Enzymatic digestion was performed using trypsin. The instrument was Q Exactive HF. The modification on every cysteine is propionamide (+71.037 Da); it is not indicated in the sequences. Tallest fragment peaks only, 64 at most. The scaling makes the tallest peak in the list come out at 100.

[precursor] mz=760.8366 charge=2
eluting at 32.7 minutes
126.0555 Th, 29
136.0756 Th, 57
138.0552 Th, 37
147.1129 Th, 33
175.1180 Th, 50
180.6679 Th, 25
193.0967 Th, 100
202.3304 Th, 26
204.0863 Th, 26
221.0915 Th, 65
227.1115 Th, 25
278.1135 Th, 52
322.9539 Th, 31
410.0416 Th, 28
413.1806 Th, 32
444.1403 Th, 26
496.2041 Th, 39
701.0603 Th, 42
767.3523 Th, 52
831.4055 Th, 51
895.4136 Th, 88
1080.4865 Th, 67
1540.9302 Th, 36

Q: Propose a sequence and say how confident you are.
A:
1. GYGYGQGAGTLSM[Oxidation]DK (confidence 99%)

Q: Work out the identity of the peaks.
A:
y1	147.1129
y4	496.2041
y7	767.3523
y9	895.4136
y11	1080.4865
b2	221.0915
b3	278.1135
a2	193.0967
Imm-Y	136.0756

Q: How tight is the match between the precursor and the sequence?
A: Calculated m/z 760.8379 implies an error of -1.7 ppm.

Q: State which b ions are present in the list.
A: b2 and b3.

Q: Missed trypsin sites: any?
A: It has none.

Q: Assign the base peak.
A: The ion a2 gives the peak at m/z 193.0967; it corresponds to the first 2 residues (GY), charge 1+, minus CO.